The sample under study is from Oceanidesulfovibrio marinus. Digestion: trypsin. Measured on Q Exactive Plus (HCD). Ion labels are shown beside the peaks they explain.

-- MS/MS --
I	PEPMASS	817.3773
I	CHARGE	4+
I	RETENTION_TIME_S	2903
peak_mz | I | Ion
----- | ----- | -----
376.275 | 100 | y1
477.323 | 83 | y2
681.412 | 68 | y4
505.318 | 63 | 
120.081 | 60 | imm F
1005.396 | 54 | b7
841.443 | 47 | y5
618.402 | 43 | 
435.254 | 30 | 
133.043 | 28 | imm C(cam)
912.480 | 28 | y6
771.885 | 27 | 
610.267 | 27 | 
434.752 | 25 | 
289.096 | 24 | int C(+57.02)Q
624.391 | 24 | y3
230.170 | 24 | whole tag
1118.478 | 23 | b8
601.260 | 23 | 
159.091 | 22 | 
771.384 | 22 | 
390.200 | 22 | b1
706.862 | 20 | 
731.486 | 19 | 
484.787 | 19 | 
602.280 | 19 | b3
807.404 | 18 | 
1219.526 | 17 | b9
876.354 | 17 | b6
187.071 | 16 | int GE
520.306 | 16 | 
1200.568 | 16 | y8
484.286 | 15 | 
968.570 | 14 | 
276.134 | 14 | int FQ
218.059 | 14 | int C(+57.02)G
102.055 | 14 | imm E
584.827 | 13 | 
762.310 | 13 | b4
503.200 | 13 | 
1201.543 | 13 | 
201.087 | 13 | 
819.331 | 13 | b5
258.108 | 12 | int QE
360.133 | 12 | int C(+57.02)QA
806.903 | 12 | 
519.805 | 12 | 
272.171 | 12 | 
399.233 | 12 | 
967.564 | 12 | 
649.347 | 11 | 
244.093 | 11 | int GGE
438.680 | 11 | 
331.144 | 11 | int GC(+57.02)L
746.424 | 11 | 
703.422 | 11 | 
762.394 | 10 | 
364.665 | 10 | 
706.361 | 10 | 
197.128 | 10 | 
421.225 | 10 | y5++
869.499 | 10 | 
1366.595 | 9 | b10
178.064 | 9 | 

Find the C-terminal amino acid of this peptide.
Lysine (K).

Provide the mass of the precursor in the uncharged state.
3265.480 Da, found by subtracting 1.00728 from the m/z and multiplying the difference by 4.

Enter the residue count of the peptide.
It has 24 residues.

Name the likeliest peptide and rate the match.
1) (+229.16)-C(+57.02)PDC(+57.02)GGELTFQEGC(+57.02)LLC(+57.02)QAC(+57.02)GFTK(+229.16) (99%)